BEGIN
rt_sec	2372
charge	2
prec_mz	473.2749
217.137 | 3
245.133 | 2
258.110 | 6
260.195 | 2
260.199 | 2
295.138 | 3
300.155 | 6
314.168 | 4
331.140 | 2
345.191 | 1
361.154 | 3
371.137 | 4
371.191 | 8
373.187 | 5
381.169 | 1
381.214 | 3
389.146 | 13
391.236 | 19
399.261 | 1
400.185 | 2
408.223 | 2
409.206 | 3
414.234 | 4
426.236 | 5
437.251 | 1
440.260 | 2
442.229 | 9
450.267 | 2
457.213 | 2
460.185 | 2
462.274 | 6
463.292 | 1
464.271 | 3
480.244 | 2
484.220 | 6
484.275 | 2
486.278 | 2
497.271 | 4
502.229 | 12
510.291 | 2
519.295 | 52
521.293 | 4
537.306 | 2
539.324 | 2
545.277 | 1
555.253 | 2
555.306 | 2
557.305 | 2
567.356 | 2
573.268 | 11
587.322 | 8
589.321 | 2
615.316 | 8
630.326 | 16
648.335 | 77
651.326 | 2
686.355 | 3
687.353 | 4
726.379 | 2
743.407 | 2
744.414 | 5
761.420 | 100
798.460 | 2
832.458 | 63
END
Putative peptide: LALEGAMIK
Match confidence: confident
PTMs: none
Elemental formula: C42H76N10O12S
Error: -1.3 ppm
Cleavages seen: 7 of 8
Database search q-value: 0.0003
Observed mass: 944.535 Da
Order not shown by the fragments: I8-K9
Assignments: {"217.137": "int. MI-CO", "245.133": "int. MI", "260.195": "y2", "300.155": "int. LEG", "314.168": "int. ALE", "371.191": "int. ALEG", "373.187": "int. GAMI", "381.214": "y7^2", "389.146": "int. EGAM", "391.236": "y3", "408.223": "y8-NH3^2", "462.274": "y4", "464.271": "precursor-H2O^2", "484.275": "b5", "519.295": "y5", "537.306": "b6-H2O", "555.306": "b6", "630.326": "y6-H2O", "648.335": "y6", "686.355": "b7", "743.407": "y7-H2O", "761.420": "y7", "832.458": "y8"}

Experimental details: The sample derives from Phocaeicola dorei CL02T00C15. Experimental condition: strain: CL02T00C15; medium: SAB+ broth. Proteolysis: trypsin. Spectra were acquired on timsTOF Pro.